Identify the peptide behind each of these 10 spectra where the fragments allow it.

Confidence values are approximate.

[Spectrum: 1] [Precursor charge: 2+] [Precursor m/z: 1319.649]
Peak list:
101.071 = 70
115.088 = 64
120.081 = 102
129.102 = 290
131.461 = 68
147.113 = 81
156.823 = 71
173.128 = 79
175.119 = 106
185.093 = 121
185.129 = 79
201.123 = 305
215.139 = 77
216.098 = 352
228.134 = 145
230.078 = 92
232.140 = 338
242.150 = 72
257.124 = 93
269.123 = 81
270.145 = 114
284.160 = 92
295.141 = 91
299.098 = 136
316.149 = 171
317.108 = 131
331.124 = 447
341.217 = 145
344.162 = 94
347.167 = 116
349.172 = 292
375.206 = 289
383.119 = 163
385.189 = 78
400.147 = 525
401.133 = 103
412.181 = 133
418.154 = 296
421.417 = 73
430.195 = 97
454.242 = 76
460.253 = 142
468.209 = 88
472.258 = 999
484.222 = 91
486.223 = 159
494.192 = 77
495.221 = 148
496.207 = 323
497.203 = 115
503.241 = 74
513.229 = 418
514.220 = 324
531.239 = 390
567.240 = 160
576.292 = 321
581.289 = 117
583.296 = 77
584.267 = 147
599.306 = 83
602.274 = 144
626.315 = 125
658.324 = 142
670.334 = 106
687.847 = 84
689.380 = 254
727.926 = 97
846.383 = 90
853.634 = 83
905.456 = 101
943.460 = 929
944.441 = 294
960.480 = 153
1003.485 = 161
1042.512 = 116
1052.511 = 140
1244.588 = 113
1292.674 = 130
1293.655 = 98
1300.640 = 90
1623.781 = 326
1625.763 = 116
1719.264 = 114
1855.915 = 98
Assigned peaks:
- 147.11: y1 +K
- 349.17: y3 +SD
- 576.29: y5 +NL
- 689.38: y6 +L
- 905.46: y8 +SE
- 1052.51: y9 +F
- 1625.76: y15
- 216.10: b2 +TN
- 331.12: b3 +D
- 418.15: b4 +S
- 531.24: b5 +L
- 129.10: y1-H2O
- 400.15: b4-H2O
- 401.13: b4-NH3
- 513.23: b5-H2O
- 514.22: b5-NH3
- 626.32: b6-H2O
- 503.24: a5
- 299.10: internal-NDS-H2O
- 316.15: internal-DSL
- 317.11: internal-NDS
- 341.22: internal-LNL
- 430.20: internal-NDSL
- 120.08: imm(F)
Sequence: TNDSLIAPSIATNATDFSELNLSDK at M+1
Chance of being right: 0.98

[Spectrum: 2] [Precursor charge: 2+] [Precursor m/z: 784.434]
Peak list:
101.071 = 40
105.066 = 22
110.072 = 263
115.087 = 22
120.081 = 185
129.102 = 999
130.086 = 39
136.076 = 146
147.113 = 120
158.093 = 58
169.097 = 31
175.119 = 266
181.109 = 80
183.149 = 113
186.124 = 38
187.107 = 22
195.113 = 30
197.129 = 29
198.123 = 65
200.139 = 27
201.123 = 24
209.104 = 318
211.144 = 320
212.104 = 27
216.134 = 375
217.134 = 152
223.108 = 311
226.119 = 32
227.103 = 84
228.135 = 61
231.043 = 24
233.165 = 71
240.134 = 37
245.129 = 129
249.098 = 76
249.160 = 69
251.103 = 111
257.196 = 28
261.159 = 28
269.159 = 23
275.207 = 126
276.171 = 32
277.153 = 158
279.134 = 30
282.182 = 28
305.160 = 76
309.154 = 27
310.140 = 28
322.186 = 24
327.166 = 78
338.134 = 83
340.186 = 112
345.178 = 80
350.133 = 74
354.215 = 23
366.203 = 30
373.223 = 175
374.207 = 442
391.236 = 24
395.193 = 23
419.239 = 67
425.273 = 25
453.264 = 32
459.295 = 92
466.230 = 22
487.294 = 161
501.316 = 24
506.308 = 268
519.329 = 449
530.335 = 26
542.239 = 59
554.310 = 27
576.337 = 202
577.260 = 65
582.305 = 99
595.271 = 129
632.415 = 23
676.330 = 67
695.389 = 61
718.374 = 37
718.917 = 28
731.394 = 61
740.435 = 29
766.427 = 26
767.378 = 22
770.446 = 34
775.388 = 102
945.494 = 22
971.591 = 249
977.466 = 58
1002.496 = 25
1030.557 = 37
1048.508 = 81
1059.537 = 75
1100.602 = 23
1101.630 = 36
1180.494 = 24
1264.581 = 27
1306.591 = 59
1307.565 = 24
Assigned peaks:
- 147.11: y1 +K
- 275.21: y2 +K
- 519.33: y4 +PF
- 632.42: y5 +L
- 971.59: y8 +PEL
- 251.10: b2 +SY
- 338.13: b3 +S
- 466.23: b4 +K
- 595.27: b5 +E
- 129.10: y1-H2O
- 130.09: y1-NH3
- 257.20: y2-H2O
- 501.32: y4-H2O
- 577.26: b5-H2O
- 223.11: a2
- 310.14: a3
- 327.17: internal-SKE-H2O
- 340.19: internal-PEL
- 345.18: internal-SKE
- 373.22: internal-PFK
- 120.08: imm(F)
- 136.08: imm(Y)
Sequence: SYSKEPELLPFKK at M+2
Chance of being right: 0.99

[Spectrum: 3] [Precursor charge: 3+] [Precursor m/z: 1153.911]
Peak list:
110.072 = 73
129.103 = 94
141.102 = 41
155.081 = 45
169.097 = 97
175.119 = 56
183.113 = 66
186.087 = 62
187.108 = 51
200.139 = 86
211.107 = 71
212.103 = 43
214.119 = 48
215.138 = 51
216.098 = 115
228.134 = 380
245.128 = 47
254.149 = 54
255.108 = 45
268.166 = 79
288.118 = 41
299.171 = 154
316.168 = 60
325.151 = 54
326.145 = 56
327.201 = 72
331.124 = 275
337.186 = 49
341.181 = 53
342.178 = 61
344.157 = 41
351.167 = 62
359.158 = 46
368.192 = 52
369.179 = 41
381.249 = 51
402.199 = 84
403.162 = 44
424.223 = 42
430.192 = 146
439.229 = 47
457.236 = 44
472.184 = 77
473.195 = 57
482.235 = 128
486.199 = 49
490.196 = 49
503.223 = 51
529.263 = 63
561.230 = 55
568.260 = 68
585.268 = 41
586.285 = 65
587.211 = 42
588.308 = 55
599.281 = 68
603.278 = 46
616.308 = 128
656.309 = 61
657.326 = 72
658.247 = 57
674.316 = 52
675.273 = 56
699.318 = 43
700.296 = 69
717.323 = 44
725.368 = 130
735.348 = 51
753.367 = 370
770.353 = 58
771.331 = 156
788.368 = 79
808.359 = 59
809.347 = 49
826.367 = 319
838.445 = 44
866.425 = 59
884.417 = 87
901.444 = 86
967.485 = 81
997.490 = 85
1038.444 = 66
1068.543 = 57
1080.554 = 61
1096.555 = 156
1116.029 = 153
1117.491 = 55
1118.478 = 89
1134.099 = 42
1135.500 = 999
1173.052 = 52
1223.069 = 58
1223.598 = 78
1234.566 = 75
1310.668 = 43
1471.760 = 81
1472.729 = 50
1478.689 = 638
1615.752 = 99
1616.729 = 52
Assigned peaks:
- 175.12: y1 +R
- 482.24: y4 +GYS
- 826.37: y7 +QSE
- 1038.44: y9 +PD
- 1135.50: y10 +P
- 1234.57: y11 +V
- 1478.69: y13 +PF
- 1615.75: y14 +H
- 1116.03: y20 2+
- 228.13: b2 +LN
- 299.17: b3 +A
- 457.24: b5 +SA
- 586.29: b6 +E
- 717.32: b7 +M
- 901.44: b9 +AL
- 808.36: y7-H2O
- 809.35: y7-NH3
- 1117.49: y10-H2O
- 1118.48: y10-NH3
- 211.11: b2-NH3
- 368.19: b4-H2O
- 369.18: b4-NH3
- 439.23: b5-H2O
- 699.32: b7-H2O
- 700.30: b7-NH3
- 770.35: b8-H2O
- 771.33: b8-NH3
- 884.42: b9-NH3
- 200.14: a2
- 155.08: internal-PG
- 186.09: internal-NA
- 215.14: internal-IT
- 216.10: internal-QS
- 245.13: internal-PF
- 268.17: internal-LPG
- 288.12: internal-SAE
- 316.17: internal-MAL
- 331.12: internal-DQS
- 344.16: internal-NASA
- 359.16: internal-ASAE
- 403.16: internal-AEMA
- 503.22: internal-PGFSN
- 616.31: internal-PGFSNL
- 110.07: imm(H)
Sequence: LNASAEMALITLPGFSNLHPFVPPDQSEGYSR at M+1
Chance of being right: 0.85

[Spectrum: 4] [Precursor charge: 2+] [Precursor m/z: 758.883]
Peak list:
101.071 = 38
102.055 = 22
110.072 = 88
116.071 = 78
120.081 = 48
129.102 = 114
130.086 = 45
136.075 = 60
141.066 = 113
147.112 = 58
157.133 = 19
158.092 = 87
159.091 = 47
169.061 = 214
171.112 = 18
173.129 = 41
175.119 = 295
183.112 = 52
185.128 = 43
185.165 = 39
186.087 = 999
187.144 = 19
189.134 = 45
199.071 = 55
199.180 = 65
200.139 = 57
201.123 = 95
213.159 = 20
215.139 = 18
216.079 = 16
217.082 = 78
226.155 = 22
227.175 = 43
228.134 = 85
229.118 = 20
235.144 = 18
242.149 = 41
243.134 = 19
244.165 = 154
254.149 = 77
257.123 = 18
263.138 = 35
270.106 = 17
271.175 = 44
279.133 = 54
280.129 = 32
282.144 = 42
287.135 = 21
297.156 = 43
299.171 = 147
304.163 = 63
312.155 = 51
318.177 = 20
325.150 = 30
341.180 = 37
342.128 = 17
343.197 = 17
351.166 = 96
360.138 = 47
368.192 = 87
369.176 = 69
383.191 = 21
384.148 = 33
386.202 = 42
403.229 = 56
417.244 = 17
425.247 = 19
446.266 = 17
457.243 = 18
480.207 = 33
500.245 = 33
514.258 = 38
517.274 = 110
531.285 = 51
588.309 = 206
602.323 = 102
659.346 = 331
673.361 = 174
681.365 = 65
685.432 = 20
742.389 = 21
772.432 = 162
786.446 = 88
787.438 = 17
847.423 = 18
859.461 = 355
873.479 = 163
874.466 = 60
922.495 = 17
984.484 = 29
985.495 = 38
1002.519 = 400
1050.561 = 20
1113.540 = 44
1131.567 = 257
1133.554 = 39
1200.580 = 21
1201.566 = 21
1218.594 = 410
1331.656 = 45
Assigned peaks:
- 175.12: y1 +R
- 304.16: y2 +E
- 403.23: y3 +V
- 517.27: y4 +N
- 588.31: y5 +A
- 659.35: y6 +A
- 772.43: y7 +L
- 859.46: y8 +S
- 1002.52: y9 +E(+14.02)
- 1131.57: y10 +E
- 1218.59: y11 +S
- 186.09: b2 +AN
- 299.17: b3 +L
- 386.20: b4 +S
- 287.14: y2-NH3
- 500.25: y4-NH3
- 985.50: y9-NH3
- 1200.58: y11-H2O
- 1201.57: y11-NH3
- 169.06: b2-NH3
- 282.14: b3-NH3
- 368.19: b4-H2O
- 369.18: b4-NH3
- 158.09: a2
- 271.18: a3
- 157.13: internal-LA-CO
- 173.13: internal-LS-CO
- 183.11: internal-LS-H2O
- 185.13: internal-LA
- 199.07: internal-SE-H2O
- 200.14: internal-NL-CO
- 201.12: internal-LS
- 217.08: internal-SE
- 228.13: internal-NL
- 229.12: internal-VE
- 257.12: internal-AAN
- 342.13: internal-SEE(+14.02)-H2O
- 343.20: internal-SLAA
- 360.14: internal-SEE(+14.02)
- 102.06: imm(E)
Sequence: ANLSEE(+14.02)SLAANVER
Chance of being right: 0.90

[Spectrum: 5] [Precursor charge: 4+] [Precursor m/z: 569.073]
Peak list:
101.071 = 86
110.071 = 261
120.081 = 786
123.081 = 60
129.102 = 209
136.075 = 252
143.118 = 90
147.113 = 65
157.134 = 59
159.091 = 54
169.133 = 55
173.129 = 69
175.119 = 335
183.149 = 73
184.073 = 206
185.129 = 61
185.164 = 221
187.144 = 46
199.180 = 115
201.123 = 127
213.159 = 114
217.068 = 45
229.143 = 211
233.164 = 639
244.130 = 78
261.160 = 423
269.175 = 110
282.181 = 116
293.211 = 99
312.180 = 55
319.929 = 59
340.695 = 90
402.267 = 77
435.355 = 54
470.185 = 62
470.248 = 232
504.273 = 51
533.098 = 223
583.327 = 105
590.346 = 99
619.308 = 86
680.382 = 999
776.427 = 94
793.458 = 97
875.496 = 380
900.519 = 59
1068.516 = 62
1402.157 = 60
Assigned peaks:
- 175.12: y1 +R
- 312.18: y2 +H
- 470.25: y4 +SA
- 583.33: y5 +L
- 680.38: y6 +P
- 340.70: y6 2+
- 793.46: y7 +L
- 619.31: b5
- 110.07: imm(H)
- 120.08: imm(F)
Sequence: DFKDLFSTLIVSLLPLSAHR at M+1
Chance of being right: 0.90

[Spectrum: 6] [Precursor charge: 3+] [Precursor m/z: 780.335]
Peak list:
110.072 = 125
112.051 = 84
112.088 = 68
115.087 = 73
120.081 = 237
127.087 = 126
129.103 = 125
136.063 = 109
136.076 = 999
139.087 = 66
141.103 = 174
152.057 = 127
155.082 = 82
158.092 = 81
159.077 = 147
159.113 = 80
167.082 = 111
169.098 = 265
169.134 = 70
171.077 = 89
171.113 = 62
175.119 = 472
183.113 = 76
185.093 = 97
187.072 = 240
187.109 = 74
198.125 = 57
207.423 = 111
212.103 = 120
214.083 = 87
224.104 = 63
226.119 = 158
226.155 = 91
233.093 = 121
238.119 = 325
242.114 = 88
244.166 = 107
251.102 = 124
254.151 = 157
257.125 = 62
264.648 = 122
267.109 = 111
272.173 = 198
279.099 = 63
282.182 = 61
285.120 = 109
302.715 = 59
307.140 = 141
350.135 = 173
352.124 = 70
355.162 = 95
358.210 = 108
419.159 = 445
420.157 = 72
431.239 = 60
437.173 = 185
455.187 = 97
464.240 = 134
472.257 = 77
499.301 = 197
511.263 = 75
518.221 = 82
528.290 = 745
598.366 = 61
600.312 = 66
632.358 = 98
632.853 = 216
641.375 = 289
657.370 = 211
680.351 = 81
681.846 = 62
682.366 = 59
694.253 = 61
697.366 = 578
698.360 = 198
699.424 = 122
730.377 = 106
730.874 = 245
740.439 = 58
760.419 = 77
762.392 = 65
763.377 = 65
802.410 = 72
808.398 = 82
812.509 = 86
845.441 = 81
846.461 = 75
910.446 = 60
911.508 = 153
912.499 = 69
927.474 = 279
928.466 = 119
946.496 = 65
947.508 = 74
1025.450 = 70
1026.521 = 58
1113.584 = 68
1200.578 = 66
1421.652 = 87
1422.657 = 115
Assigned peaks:
- 175.12: y1 +R
- 431.24: y4 +AGQ
- 528.29: y5 +P
- 264.65: y5 2+
- 641.38: y6 +L
- 740.44: y7 +V
- 911.51: y9 +GN
- 158.09: y1-NH3
- 511.26: y5-NH3
- 214.08: b3-H2O
- 285.12: b4-H2O
- 226.12: internal-PAG
- 257.13: internal-AGQ
- 282.18: internal-LPA
- 694.25: internal-PNYGM(+15.99)D
- 112.09: imm(R-NH3)
- 136.08: imm(Y)
Sequence: SSGAST(+79.97)PNYGM(+15.99)DYGNVLPAGQR at M+1
Chance of being right: 0.30
Could also be: SSGASTPNYGM(+15.99)DY(+79.97)GNVLPAGQR at M+1, probability 0.20; S(+79.97)SGASTPNYGM(+15.99)DYGNVLPAGQR at M+1, probability 0.15; SS(+79.97)GASTPNYGM(+15.99)DYGNVLPAGQR at M+1, probability 0.10
The doubt is over which residue is modified.

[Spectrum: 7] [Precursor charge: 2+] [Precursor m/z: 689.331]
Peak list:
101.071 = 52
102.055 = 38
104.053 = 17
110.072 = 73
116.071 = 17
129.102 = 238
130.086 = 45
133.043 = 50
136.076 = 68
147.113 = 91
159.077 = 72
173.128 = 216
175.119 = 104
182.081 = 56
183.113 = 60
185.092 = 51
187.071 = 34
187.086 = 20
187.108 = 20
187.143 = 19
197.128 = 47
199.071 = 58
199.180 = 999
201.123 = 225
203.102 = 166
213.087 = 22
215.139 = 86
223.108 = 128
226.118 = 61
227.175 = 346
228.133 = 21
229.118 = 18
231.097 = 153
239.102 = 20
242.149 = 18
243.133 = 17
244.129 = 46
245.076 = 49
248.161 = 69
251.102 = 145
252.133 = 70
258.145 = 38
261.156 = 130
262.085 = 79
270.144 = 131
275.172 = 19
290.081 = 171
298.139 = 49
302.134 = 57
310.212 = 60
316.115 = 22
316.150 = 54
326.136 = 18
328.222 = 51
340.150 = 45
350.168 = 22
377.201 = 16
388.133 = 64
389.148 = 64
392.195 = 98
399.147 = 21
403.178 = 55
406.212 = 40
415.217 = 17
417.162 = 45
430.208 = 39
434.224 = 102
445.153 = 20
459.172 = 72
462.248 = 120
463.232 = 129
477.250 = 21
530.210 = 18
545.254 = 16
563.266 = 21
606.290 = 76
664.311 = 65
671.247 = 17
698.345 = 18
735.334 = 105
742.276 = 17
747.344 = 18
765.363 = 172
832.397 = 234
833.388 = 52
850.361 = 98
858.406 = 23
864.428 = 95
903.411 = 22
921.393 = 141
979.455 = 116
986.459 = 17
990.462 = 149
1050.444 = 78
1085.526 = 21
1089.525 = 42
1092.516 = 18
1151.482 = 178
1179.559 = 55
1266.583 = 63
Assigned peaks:
- 147.11: y1 +K
- 261.16: y2 +N
- 392.20: y3 +M
- 463.23: y4 +A
- 606.29: y5 +E(+14.02)
- 735.33: y6 +E
- 850.36: y7 +D
- 921.39: y8 +A
- 1050.44: y9 +E
- 1151.48: y10 +T
- 227.18: b2 +II
- 328.22: b3 +T
- 986.46: b9
- 129.10: y1-H2O
- 130.09: y1-NH3
- 244.13: y2-NH3
- 310.21: b3-H2O
- 199.18: a2
- 302.13: internal-TEA
- 316.12: internal-EAD
- 388.13: internal-DEE(+14.02)
- 415.22: internal-ITEA
- 417.16: internal-TEAD
- 445.15: internal-EADE
- 459.17: internal-ADEE(+14.02)
- 102.06: imm(E)
- 104.05: imm(M)
Sequence: IITEADEE(+14.02)AMNK
Chance of being right: 0.85

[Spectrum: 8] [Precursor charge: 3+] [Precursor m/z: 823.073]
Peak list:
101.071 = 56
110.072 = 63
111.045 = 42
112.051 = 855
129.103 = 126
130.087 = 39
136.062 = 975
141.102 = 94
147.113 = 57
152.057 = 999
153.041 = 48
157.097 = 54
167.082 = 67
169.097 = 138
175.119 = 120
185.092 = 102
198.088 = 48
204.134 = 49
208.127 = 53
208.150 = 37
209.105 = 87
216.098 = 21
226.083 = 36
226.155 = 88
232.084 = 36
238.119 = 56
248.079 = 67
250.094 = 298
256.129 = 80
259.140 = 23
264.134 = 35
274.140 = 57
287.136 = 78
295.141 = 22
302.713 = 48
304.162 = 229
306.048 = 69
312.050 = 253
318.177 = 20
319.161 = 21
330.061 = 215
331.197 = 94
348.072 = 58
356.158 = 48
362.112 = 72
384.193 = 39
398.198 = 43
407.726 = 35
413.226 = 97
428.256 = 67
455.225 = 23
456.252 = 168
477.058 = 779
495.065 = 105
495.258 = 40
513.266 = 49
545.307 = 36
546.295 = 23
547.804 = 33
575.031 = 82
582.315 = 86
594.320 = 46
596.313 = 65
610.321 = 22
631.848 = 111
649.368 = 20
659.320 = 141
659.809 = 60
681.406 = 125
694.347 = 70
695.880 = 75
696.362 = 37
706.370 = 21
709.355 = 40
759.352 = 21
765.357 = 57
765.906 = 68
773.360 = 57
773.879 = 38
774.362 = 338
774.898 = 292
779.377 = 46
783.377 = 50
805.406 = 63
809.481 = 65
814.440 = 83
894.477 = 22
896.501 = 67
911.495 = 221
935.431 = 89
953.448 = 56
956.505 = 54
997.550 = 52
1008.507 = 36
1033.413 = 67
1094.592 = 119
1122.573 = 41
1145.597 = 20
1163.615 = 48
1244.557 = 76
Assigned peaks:
- 147.11: y1 +K
- 204.13: y2 +G
- 318.18: y3 +N
- 545.31: y5 +QV
- 814.44: y8 +PAT
- 407.73: y8 2+
- 911.50: y9 +P
- 456.25: y9 2+
- 169.10: b2 +AP
- 256.13: b3 +S
- 649.37: b7
- 1163.62: b13
- 582.32: b13 2+
- 129.10: y1-H2O
- 130.09: y1-NH3
- 894.48: y9-NH3
- 773.36: y15-NH3 2+
- 238.12: b3-H2O
- 1145.60: b13-H2O
- 141.10: a2
- 101.07: imm(Q)
Sequence: APSPAPKPASTASPS(+79.97)QPPATQVNGK at M+1
Chance of being right: 0.60
Could also be: APSPAPKPASTAS(+79.97)PSQPPATQVNGK at M+1, probability 0.25
The doubt is over which residue is modified.

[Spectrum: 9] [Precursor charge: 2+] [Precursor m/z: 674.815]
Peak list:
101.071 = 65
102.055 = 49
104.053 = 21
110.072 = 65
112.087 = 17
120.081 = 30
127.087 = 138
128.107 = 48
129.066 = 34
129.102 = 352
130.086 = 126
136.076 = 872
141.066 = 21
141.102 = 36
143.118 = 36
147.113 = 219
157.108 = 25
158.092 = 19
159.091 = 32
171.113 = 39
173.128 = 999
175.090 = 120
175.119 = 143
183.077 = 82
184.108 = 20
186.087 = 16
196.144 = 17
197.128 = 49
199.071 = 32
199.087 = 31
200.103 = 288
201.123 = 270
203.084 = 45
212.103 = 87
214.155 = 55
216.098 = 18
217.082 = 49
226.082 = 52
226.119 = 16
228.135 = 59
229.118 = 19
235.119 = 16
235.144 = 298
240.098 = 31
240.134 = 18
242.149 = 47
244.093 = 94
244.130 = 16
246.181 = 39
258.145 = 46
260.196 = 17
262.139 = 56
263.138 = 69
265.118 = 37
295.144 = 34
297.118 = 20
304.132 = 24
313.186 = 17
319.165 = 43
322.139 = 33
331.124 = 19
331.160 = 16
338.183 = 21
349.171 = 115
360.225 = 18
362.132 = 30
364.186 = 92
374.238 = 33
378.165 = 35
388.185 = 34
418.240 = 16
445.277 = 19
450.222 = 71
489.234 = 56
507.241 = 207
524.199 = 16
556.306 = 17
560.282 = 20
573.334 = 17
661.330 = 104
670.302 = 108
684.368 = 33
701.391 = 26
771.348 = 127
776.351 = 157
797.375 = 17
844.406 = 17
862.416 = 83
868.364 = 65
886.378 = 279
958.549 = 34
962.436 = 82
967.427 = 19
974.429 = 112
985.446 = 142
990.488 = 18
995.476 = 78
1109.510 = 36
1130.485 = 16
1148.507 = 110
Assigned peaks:
- 147.11: y1 +K
- 262.14: y2 +D
- 349.17: y3 +S
- 450.22: y4 +T
- 507.24: y5 +G
- 670.30: y6 +Y
- 771.35: y7 +T
- 886.38: y8 +D
- 985.45: y9 +V
- 1148.51: y10 +Y
- 201.12: b2 +SI
- 364.19: b3 +Y
- 129.10: y1-H2O
- 130.09: y1-NH3
- 244.13: y2-H2O
- 331.16: y3-H2O
- 489.23: y5-H2O
- 868.36: y8-H2O
- 967.43: y9-H2O
- 173.13: a2
- 199.07: internal-DT-H2O
- 217.08: internal-DT
- 235.14: internal-YV-CO
- 263.14: internal-YV
- 265.12: internal-TY
- 322.14: internal-TYG
- 378.17: internal-YVD
- 136.08: imm(Y)
Sequence: SIYVDTYGTSDK
Chance of being right: 0.99

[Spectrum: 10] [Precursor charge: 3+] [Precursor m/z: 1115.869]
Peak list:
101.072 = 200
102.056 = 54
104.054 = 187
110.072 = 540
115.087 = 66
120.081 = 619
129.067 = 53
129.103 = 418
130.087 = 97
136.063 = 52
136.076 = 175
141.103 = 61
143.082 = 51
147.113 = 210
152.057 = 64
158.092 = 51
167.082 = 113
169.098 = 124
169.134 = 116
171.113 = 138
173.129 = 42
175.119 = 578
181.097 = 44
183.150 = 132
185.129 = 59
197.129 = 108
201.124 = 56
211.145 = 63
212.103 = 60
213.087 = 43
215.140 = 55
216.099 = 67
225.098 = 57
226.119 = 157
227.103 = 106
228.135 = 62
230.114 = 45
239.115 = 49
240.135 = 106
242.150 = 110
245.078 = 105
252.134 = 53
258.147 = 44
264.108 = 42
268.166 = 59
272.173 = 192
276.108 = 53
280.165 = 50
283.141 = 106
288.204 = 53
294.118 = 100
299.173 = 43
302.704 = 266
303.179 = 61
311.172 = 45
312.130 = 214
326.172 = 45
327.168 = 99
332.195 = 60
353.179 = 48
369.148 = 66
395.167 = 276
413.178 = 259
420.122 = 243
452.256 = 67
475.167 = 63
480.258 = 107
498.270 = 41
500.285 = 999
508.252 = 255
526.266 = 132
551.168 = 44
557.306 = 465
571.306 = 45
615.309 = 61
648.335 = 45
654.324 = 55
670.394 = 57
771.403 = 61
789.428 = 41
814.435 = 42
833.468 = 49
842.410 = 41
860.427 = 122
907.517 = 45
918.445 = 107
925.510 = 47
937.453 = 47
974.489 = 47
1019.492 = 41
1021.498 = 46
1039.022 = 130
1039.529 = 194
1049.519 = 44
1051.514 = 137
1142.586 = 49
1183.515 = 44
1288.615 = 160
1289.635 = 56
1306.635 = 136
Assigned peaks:
- 175.12: y1 +R
- 500.29: y4 +PLD
- 615.31: y5 +D
- 1021.50: y9
- 1306.64: y12 +PTS
- 312.13: b3 +SSH
- 413.18: b4 +T
- 526.27: b5 +I
- 654.32: b6 +Q
- 842.41: b8 +TS
- 158.09: y1-NH3
- 1288.62: y12-H2O
- 1039.02: y20-H3PO4 2+
- 294.12: b3-H2O
- 395.17: b4-H2O
- 508.25: b5-H2O
- 1051.51: b10-H2O
- 498.27: a5
- 240.14: internal-GLS-H2O
- 252.13: internal-PPG
- 258.15: internal-GLS
- 268.17: internal-PGL
- 326.17: internal-DPL
- 480.26: internal-HTIQ
- 101.07: imm(Q)
- 110.07: imm(H)
- 120.08: imm(F)
- 1039.53: y20-H3PO4 2+ isotope
Sequence: SSHTIQTSINTPPGLSHS(+79.97)LPTSATFSDPLDR at M+1
Chance of being right: 0.60
Could also be: SSHTIQTSINTPPGLS(+79.97)HSLPTSATFSDPLDR at M+1, probability 0.15; SSHTIQTSINT(+79.97)PPGLSHSLPTSATFSDPLDR at M+1, probability 0.05
The doubt is over which residue is modified.

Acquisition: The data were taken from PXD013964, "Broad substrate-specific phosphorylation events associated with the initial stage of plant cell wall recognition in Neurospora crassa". The sample was sourced from Neurospora crassa. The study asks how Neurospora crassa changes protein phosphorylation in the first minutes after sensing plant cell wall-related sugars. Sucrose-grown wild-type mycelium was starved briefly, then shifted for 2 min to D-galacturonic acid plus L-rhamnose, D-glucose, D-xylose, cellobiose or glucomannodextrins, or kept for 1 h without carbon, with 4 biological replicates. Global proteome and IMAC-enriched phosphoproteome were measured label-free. The peptides come from proteins digested with trypsin. Instrument: Q Exactive.